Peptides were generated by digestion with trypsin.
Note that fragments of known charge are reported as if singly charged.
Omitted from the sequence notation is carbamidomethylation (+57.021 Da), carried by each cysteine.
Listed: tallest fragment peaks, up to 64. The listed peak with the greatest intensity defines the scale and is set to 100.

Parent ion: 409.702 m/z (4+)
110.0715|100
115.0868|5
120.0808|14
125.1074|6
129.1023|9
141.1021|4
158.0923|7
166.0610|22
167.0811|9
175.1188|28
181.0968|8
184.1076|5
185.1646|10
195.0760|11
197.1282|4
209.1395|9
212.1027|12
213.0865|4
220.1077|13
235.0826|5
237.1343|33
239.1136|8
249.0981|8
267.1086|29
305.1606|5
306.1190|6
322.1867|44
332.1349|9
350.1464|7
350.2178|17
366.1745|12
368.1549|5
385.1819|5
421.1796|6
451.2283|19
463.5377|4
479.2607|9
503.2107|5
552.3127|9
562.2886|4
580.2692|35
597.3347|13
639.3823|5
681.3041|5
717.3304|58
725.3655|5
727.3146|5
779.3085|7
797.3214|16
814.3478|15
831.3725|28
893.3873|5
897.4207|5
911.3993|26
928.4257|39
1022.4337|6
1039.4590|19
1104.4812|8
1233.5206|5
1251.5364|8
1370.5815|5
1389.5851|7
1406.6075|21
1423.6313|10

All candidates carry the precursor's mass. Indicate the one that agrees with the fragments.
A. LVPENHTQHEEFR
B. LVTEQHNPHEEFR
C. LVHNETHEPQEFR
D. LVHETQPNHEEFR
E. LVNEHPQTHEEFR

D, which is LVHETQPNHEEFR. The matched b and y ions number 6 for A, 7 for B, 5 for C, 10 for D and 6 for E.

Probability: 99%
Labelled peaks:
mz,ion
110.0715,imm(H)
120.0808,imm(F)
158.0923,y1-NH3
175.1188,y1
184.1076,internal PN-CO
185.1646,a2
209.1395,internal VH-CO
212.1027,internal PN
237.1343,internal VH
239.1136,internal HE-CO
249.0981,internal HE-H2O
267.1086,internal HE
305.1606,y2-NH3
322.1867,y2
350.1464,internal HET-H2O
350.2178,b3
366.1745,internal VHE
368.1549,internal HET
451.2283,y3
479.2607,b4
580.2692,y4
717.3304,y5
814.3478,y6-NH3
831.3725,y6
911.3993,y7-NH3
928.4257,y7
1039.4590,y8-NH3
1406.6075,y11-NH3
1423.6313,y11